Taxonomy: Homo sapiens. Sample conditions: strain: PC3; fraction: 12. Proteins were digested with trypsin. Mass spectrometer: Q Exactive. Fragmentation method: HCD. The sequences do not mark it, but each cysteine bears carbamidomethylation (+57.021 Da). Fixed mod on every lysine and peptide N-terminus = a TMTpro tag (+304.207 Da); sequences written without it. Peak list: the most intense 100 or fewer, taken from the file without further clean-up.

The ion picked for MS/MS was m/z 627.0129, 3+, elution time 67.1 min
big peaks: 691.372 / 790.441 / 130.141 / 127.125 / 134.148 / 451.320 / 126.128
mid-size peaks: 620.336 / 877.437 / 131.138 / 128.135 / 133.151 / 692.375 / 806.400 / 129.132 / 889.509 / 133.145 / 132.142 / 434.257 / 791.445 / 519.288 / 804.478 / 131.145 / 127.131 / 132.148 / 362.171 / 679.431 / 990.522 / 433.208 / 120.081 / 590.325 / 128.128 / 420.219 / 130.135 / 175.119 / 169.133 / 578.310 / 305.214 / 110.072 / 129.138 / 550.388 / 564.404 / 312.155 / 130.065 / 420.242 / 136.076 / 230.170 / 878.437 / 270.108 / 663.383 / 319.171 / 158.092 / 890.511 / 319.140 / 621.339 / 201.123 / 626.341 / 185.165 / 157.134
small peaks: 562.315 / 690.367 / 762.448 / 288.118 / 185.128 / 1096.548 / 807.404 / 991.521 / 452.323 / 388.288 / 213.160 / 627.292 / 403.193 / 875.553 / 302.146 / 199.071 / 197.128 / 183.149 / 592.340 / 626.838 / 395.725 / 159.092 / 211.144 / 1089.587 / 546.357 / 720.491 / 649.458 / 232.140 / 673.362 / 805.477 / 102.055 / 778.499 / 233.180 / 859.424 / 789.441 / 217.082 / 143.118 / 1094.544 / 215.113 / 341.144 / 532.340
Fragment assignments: y1+ +R at 175.119, y2+ +G at 232.140, y3+ +S at 319.171, y4+ +T at 420.219, y5+ +V at 519.288, y6+ +A at 590.325, y8+ +DT at 806.400, y9+ +A at 877.437, y10+ +L at 990.522, y11+ +V at 1089.587, b1+ +E at 434.257, b2+ +W at 620.336, b3+ +A at 691.372, b4+ +V at 790.441, b5+ +V at 889.509, y1-NH3+ at 158.092, y2-NH3+ at 215.113, y3-NH3+ at 302.146, y4-NH3+ at 403.193, y9-H2O+ at 859.424, b3-H2O+ at 673.362, a2+ at 592.340, a3+ at 663.383, a4+ at 762.448, LA-CO internal at 157.134, LA internal at 185.128, VL-CO internal at 185.165, DT-H2O internal at 199.071, VT internal at 201.123, VL internal at 213.160, DT internal at 217.082, ADT-H2O internal at 270.108, ADT internal at 288.118, imm(E) at 102.055, imm(W) at 159.092, cleaved tag at 305.214, reporter at 126.128, reporter at 127.125, reporter at 127.131, reporter at 128.128, reporter at 128.135, reporter at 129.132, reporter at 129.138, reporter at 130.135, reporter at 130.141, reporter at 131.138, reporter at 131.145, reporter at 132.142, reporter at 132.148, reporter at 133.145, reporter at 133.151, reporter at 134.148, b2+ iso1 at 621.339, b3+ iso1 at 692.375, b4+ iso1 at 791.445, y8+ iso1 at 807.404, y9+ iso1 at 878.437, b5+ iso1 at 890.511, y10+ iso1 at 991.521
Assignment: EWAVVLADTAVTSGR
How sure: 99%
Chemical formula: C77[13C]7H136N20[15N]2O26; Calculated monoisotopic mass: 1878.0172 Da; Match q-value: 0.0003; From protein: SPRY domain-containing protein 4 (SPRYD4, Q8WW59); Position in protein: 73-87; Organism: Homo sapiens; Order taken from the database: D8-T9